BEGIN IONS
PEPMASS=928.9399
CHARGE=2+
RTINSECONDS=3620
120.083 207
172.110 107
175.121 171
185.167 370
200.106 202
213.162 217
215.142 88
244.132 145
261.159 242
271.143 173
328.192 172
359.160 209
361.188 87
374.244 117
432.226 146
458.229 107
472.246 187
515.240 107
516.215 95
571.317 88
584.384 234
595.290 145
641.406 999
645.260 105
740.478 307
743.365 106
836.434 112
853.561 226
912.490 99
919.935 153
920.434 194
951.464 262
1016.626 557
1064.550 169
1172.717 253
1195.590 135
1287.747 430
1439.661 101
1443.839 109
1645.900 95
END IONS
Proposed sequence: QAAFDEMIDQLYAADR, 99%
PTMs: none; Error: +13.0 ppm; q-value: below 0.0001
Matched peaks: {"175.121": "y1", "361.188": "y3", "432.226": "y4", "595.290": "y5", "836.434": "y7", "951.464": "y8", "1064.550": "y9", "1195.590": "y10", "1439.661": "y12", "200.106": "b2", "271.143": "b3", "516.215": "b5-NH3", "645.260": "b6-NH3", "172.110": "a2", "919.935": "precursor-H2O++", "920.434": "precursor-NH3++", "120.083": "immonium F"}

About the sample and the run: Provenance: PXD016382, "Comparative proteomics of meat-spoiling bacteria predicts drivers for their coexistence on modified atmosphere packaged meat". Sample details: material: bacterial cells; medium: meat simulation medium; time: exponential growth phase. The peptides come from proteins digested with trypsin. The fragmentation method was HCD, and the measurements were made on Q Exactive HF-X.